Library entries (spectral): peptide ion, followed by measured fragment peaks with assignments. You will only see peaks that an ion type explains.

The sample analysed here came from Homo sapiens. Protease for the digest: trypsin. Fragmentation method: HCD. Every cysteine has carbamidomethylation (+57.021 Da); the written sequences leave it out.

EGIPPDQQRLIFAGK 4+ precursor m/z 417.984
101.072 125 imm Q
102.056 95 a1
120.081 890 imm F
129.103 999 y1-H2O
130.087 468 y1-NH3
143.118 158 int. GI-CO
147.113 741 y1
169.062 104 b2-H2O
171.113 102 int. GI
186.125 245 y2-H2O
187.072 226 b2
187.109 154 y2-NH3
204.135 870 y2
211.624 118 y4^2
213.088 191 int. PD
219.114 94 int. FA
275.172 546 y3
282.145 110 b3-H2O
300.157 185 b3
310.141 228 int. PPD
397.210 180 b4
404.229 200 y4-H2O
422.242 495 y4
424.908 118 y11^3
457.258 262 y12^3
457.594 264 y12^3+i
466.790 209 y8^2
522.308 358 y9-NH3^2
530.819 299 y9^2
588.333 250 y10^2
636.857 415 y11^2
Confidence: near certain, 99%